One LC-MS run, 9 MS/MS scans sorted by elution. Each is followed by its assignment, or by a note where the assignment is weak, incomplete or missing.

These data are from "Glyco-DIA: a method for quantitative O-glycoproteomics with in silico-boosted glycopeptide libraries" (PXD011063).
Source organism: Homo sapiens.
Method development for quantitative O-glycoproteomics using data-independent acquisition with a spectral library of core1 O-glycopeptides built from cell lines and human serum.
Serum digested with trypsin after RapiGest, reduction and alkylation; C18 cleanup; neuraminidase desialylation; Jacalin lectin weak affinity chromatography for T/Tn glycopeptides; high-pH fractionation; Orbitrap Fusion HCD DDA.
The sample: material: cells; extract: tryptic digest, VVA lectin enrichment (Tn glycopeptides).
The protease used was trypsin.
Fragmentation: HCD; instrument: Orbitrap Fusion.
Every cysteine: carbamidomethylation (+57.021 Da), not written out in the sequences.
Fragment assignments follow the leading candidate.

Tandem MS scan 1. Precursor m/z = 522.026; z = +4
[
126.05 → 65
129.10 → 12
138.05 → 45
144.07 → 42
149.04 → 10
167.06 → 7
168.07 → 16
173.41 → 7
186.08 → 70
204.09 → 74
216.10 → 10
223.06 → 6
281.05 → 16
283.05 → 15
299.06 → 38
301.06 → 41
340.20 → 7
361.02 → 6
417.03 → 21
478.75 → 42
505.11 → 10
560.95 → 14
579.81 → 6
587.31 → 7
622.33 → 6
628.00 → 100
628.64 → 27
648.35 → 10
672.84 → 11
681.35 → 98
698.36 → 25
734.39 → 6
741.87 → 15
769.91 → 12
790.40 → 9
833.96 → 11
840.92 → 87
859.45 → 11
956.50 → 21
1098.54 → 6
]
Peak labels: -
Candidates: no confident match

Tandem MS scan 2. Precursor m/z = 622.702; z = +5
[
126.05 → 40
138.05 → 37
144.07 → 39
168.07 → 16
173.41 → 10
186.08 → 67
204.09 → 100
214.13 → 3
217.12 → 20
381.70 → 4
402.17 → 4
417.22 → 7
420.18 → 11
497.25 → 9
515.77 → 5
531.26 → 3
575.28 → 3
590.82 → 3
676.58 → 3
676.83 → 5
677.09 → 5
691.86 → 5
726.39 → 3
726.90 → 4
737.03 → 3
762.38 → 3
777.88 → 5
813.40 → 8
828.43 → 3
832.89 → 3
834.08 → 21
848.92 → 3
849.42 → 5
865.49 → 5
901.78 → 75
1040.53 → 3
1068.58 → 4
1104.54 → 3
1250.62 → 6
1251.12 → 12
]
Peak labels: -
Candidates: no confident match

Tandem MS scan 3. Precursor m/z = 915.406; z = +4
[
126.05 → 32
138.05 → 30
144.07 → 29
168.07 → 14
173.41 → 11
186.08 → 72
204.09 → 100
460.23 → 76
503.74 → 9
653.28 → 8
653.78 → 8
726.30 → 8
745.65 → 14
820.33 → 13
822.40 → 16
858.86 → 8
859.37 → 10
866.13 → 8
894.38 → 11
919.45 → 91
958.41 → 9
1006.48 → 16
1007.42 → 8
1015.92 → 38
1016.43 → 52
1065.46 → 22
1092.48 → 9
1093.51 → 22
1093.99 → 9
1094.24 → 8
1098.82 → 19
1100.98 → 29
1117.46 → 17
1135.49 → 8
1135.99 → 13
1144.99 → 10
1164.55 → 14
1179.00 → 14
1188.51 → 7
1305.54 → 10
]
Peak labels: -
Candidates: unassigned

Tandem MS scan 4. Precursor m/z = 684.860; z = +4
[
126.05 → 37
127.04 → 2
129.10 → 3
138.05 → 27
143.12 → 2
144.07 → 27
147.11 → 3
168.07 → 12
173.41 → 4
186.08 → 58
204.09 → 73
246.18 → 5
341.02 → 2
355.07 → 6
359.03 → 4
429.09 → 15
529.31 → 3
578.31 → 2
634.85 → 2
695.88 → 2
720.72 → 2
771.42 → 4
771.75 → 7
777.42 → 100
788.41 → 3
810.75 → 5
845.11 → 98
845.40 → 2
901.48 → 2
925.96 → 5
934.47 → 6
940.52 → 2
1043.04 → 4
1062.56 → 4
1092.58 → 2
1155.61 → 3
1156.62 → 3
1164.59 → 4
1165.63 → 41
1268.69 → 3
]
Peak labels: -
Candidates: unknown

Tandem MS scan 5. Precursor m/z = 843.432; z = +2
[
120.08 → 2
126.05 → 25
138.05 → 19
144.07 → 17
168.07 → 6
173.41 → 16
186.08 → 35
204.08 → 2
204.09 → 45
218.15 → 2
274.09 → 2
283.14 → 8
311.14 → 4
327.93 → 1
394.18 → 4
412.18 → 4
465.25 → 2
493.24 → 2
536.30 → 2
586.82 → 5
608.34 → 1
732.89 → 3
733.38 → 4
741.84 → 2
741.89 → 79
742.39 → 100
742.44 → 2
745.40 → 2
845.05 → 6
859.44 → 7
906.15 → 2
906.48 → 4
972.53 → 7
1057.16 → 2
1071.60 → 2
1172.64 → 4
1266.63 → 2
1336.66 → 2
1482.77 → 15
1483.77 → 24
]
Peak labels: 218.15 y2 +AK; 608.34 y5 +YNL; 745.40 y6 +H; 859.44 y7 +N; 972.53 y8 +I; 1071.60 y9 +V; 536.30 y9(2+); 1172.64 y10 +T; 586.82 y10(2+); 311.14 b2 +FY; 412.18 b3 +T; 1336.66 b11; 394.18 b3-H2O; 493.24 b4-H2O; 283.14 a2; 138.05 ox HexNAc fragment; 144.07 ox HexNAc fragment; 168.07 ox HexNAc-2H2O; 186.08 ox HexNAc-H2O; 204.09 ox HexNAc; 741.89 Y0(2+); 1482.77 Y0; 120.08 immonium F; 742.39 Y0(2+) iso1; 1483.77 Y0 iso1
Candidates:
1. FYT[Glycan:O-HexNAc1]VINHYNLAK (90%)
Monoisotopic mass: 1684.8461 Da
Explained intensity: 84%
Backbone bonds with an ion: 8 of 11
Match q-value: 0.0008
Protein: Neuronal vesicle trafficking-associated protein 1 (NSG1, P42857)
Residues: 143-154
Order not shown by the fragments: F1-Y2, Y8-L10

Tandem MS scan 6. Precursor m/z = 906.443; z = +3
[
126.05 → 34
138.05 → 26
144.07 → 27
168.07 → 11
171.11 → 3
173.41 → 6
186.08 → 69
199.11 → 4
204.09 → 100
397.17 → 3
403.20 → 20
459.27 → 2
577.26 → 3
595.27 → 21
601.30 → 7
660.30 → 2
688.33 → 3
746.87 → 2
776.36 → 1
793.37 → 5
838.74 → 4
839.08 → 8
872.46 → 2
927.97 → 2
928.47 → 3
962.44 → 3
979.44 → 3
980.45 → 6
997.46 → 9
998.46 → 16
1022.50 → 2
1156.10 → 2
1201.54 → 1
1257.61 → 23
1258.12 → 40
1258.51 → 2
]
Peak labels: -
Candidates: unidentified

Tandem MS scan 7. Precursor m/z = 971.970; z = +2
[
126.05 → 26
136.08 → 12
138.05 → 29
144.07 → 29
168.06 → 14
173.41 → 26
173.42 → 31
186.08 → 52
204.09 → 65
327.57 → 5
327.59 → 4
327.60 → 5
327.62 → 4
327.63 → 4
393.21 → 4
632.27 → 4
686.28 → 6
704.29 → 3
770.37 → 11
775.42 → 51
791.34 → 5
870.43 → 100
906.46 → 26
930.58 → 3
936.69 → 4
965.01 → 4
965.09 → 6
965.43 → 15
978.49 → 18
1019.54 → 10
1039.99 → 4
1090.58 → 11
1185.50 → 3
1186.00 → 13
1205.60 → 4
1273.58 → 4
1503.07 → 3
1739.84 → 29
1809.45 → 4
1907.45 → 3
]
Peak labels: 775.42 y7; 906.46 y8 +M; 1019.54 y9 +L; 1090.58 y10 +A; 1205.60 y11 +D; 770.37 y14(2+) +YGN; 965.43 b9; 632.27 b6-H2O; 704.29 b7-NH3; 138.05 ox HexNAc fragment; 144.07 ox HexNAc fragment; 168.06 ox HexNAc-2H2O; 186.08 ox HexNAc-H2O; 204.09 ox HexNAc; 870.43 Y0(2+); 1739.84 Y0; 136.08 immonium Y
Candidates:
1. ISYGNDALMPSLTETK with O-linked sugar of composition HexNAc1 (+203.079 Da); the site is not settled (90%)

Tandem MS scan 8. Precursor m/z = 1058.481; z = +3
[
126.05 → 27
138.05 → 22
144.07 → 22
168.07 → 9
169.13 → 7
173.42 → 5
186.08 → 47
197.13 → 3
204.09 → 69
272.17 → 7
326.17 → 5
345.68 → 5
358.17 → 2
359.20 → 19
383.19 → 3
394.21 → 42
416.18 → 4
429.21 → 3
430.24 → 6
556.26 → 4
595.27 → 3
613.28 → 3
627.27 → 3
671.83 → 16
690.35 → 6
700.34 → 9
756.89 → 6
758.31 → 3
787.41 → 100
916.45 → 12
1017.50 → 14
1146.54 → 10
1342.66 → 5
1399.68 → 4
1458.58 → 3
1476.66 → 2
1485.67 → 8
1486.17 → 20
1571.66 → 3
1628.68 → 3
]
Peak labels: 272.17 y2 +PR; 359.20 y3 +S; 430.24 y4 +A; 690.35 y6 +PY; 345.68 y6(2+); 787.41 y7 +P; 394.21 y7(2+); 916.45 y8 +E; 1017.50 y9 +T; 1146.54 y10 +E; 1342.66 y12 +PV; 671.83 y12(2+); 1399.68 y13 +G; 700.34 y13(2+); 756.89 y14(2+) +L; 416.18 b5; 627.27 b7 +PN; 758.31 b8 +M; 1458.58 b15; 1571.66 b16 +L; 1628.68 b17 +G; 138.05 ox HexNAc fragment; 144.07 ox HexNAc fragment; 168.07 ox HexNAc-2H2O; 186.08 ox HexNAc-H2O; 204.09 ox HexNAc; 1485.67 Y0(2+); 169.13 internal PV-CO; 197.13 internal PV; 326.17 internal PVE; 358.17 internal PPY; 383.19 internal DLGP; 429.21 internal PPYA; 556.26 internal PVETE; 1486.17 Y0(2+) iso1
Candidates:
1. AAGTDPNMADNGDLDLGPVETEPPYASPR + O-linked sugar of composition HexNAc1 (+203.079 Da) (site open) (90%)

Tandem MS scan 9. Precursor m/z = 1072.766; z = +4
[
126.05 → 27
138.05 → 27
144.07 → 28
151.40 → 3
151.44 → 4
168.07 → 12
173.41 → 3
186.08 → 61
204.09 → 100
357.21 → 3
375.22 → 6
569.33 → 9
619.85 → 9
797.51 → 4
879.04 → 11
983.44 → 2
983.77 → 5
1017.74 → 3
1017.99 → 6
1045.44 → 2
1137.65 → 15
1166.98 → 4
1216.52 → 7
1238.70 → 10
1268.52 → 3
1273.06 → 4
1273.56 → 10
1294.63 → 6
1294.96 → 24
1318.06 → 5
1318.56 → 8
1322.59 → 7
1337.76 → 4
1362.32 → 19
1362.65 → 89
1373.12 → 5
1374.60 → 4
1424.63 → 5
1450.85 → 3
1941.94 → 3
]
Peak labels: -
Candidates: no reliable match